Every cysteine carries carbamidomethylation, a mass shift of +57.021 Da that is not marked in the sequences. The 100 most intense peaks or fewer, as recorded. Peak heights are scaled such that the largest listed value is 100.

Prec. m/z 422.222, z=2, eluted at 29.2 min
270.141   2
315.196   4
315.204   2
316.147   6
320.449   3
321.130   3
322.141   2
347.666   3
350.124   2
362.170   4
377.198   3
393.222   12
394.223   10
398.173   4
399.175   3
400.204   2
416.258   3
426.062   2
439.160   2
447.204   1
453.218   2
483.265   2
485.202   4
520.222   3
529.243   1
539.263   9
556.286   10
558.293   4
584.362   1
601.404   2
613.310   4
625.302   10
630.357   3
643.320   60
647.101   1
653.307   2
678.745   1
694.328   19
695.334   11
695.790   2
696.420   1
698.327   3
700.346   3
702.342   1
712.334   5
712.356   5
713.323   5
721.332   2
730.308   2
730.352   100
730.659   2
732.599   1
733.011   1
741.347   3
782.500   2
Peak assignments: 730.352: y6; 643.320: y5; 393.222: y3; 625.302: y5-H2O; 556.286: y4; 539.263: y4-NH3; 712.334: y6-H2O; 713.323: y6-NH3; 398.173: internal-SYF; 485.202: internal-SSYF; 270.141: b3-H2O
Top hit: LSSYFAR
Posterior probability: 99%
Mods: none; Chemical formula: C39H58N10O11; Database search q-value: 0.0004; Stretches of unproven order: F5-R7

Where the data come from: Organism of origin: Flavobacterium johnsoniae. Sample details: medium: CYE medium. Proteolysis was carried out with trypsin. The spectra were recorded on timsTOF Pro.